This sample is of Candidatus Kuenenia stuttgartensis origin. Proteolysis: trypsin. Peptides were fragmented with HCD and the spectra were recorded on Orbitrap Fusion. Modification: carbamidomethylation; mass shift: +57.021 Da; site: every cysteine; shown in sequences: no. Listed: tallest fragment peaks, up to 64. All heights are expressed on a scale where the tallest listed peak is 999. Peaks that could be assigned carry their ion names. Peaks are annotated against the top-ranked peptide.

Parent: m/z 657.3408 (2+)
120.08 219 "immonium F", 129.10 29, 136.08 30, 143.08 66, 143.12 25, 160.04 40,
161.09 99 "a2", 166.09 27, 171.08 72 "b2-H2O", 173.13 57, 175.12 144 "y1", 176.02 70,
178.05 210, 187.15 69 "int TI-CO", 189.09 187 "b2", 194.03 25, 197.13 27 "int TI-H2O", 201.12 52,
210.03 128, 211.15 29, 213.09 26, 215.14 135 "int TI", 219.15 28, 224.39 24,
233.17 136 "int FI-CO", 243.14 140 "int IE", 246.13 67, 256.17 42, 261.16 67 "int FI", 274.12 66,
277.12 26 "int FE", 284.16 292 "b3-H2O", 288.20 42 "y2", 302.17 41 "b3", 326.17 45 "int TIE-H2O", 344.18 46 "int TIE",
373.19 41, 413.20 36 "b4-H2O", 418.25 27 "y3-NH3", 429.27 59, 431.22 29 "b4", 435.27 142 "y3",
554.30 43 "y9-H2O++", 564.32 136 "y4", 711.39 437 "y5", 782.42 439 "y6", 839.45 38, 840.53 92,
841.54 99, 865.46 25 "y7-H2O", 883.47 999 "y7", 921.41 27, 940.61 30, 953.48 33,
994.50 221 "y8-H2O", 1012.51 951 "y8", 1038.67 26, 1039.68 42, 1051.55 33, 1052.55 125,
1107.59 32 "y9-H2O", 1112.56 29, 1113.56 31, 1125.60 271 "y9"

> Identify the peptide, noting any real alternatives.
STIETAFEFIR, probability 99%

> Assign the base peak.
The signal at m/z 883.47 corresponds to y7, namely the last 7 residues (TAFEFIR), charge 1+.

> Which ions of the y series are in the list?
y1, y2, y3, y4, y5, y6, y7, y8 and y9.